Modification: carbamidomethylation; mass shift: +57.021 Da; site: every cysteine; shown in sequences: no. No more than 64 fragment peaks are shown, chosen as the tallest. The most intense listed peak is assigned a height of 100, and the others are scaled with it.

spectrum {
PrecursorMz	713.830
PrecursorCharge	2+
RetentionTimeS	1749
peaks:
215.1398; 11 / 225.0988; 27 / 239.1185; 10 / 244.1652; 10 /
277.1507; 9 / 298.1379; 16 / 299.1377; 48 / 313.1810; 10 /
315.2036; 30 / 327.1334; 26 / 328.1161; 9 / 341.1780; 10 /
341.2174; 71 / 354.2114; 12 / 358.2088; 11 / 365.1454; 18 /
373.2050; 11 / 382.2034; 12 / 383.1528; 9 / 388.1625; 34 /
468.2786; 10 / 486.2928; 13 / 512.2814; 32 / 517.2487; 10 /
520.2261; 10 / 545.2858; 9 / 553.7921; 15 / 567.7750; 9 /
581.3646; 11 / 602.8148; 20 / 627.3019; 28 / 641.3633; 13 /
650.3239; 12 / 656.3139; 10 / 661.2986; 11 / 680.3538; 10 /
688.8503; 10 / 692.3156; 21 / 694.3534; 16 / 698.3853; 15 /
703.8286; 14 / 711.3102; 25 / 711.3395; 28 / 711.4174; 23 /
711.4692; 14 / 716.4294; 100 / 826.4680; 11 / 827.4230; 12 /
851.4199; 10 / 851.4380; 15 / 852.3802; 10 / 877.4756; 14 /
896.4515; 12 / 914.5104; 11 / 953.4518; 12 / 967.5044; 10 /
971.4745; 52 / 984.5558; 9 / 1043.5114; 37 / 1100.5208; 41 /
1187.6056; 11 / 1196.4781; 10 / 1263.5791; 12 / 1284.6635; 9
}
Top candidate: YYEGSLSN(+0.98)GPNPK, probability 0.99
PTMs: deamidation on N8
Molecular formula: C63H91N15O23
Monoisotopic mass: 1425.6412 Da
Explained intensity: 25%
Bonds covered: 8 of 12
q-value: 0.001
Stretches of unproven order: G4-S5, L6-S7, G9-P10, P12-K13
Assignments:
- y2, 244.1652
- a2, 299.1377
- b2, 327.1334
- y3-NH3, 341.1780
- y3, 358.2088
- y5, 512.2814
- y6, 627.3019
- y8, 827.4230
- y9-H2O, 896.4515
- y10, 971.4745
- y11, 1100.5208
- y12, 1263.5791

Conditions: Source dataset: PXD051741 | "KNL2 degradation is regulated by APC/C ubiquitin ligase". Taxonomy: Arabidopsis thaliana. Sample conditions: extract: IgG bead affinity purification, in-gel tryptic digest. The enzyme used for digestion was trypsin. The measurements were made on maXis.